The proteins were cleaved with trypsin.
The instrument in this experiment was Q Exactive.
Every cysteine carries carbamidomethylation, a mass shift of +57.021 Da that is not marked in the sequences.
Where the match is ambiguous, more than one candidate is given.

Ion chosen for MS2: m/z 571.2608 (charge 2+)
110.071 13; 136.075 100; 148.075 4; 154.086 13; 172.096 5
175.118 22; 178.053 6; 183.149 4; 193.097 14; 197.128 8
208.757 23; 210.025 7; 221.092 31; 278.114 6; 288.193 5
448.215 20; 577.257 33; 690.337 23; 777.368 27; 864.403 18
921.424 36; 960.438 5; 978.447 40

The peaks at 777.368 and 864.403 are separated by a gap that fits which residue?
The separation is 87.035, consistent with serine (S) at residue mass 87.032.

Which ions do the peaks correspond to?
  136.075 Y immonium
  978.447 y10+
  921.424 y9+
  577.257 y5+
  221.092 b2+
  777.368 y7+
  690.337 y6+
  175.118 y1+
  448.215 y4+
  864.403 y8+
  193.097 a2+
  278.114 b3+
  960.438 y10-H2O+

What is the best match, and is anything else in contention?
YGGSSLESADR
Confidence in the match: 99%

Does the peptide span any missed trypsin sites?
Zero missed sites.

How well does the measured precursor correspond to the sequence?
The m/z calculates to 571.2596, so the error is +2.0 ppm.

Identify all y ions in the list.
y1, y4, y5, y6, y7, y8, y9 and y10.

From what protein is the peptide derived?
Aspartokinase (RAM_45575, A0A9R0UE65), residues 8 to 18.